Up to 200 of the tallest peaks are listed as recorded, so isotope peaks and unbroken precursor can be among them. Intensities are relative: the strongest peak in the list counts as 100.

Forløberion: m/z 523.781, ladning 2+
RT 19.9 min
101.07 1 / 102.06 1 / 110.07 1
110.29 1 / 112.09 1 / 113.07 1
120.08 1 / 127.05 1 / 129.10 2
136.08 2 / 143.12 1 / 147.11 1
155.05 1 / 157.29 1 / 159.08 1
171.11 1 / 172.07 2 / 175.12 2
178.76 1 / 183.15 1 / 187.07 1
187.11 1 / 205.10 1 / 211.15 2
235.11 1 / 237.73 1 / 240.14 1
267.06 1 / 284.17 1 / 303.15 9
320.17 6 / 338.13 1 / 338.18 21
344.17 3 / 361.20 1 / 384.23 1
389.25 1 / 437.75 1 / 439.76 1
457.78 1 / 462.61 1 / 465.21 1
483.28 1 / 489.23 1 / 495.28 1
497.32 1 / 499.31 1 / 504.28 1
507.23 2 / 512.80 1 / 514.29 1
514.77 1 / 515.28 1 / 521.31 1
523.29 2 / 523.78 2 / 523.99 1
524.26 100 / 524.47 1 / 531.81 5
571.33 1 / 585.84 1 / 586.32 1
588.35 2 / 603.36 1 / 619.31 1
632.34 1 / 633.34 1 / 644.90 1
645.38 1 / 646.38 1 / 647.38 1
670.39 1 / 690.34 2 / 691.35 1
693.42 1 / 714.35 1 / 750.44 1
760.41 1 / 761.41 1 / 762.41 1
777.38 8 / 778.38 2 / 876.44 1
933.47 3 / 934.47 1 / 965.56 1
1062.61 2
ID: LGVSADDLTR (near certain, 99%)
PTMs: none; Chemical formula: C43H75N13O17; Explained intensity: 13%; Bond coverage: 8 of 9; Neutral mass: 1045.547 Da; Residues whose order the peaks leave open: L8-T9
Annotation:
  112.09 Imm-R-NH3
  143.12 a2
  171.11 b2
  175.12 y1
  389.25 y3
  504.28 y4
  514.77 parent-H2O++
  515.28 parent-H2O++ isotope
  523.78 parent++
  619.31 y5
  690.34 y6
  777.38 y7
  778.38 y7 isotope
  876.44 y8
  933.47 y9
  934.47 y9 isotope

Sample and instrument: Recorded for this sample: material: cells; genotype: wild type; treatment: electron donor: ethanol; dose: 20 mM; medium: sulfate basal medium with cobalt and vitamin B12; time: mid-exponential phase. enzyme=trypsin. Instrument: Orbitrap Exploris 480, HCD.